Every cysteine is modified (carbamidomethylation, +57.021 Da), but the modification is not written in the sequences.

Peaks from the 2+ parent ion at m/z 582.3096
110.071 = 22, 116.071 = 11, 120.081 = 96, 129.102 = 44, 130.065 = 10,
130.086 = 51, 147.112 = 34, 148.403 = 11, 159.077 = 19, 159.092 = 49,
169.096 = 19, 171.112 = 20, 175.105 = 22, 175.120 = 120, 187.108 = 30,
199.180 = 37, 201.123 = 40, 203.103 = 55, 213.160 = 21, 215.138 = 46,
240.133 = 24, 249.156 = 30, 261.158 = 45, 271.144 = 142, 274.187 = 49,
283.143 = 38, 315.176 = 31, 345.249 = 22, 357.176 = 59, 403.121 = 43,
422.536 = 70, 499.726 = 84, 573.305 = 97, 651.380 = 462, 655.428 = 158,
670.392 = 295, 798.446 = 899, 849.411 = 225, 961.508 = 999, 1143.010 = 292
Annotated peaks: 120.081: immonium F; 175.105: a2; 175.120: y1; 203.103: b2; 213.160: internal LV; 274.187: y2; 573.305: precursor-H2O^2+; 651.380: y5; 798.446: y6; 961.508: y7
Top candidate: TTYFTYLVR
ID confidence: 98%
PTMs: none | Elemental formula: C56H82N12O15 | Precursor mass error: +2.0 ppm | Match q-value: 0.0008 | Protein: PX domain-containing protein (CHLRE_07g326450v5, A0A2K3DJJ2) | Taxon: Chlamydomonas reinhardtii | Measured neutral mass: 1162.605 Da | Residues whose order the peaks leave open: T5-L7

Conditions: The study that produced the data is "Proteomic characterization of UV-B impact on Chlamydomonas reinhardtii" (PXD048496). Taxonomy: Chlamydomonas reinhardtii. The proteins had been digested by trypsin. The experiment used Q Exactive HF as its mass spectrometer.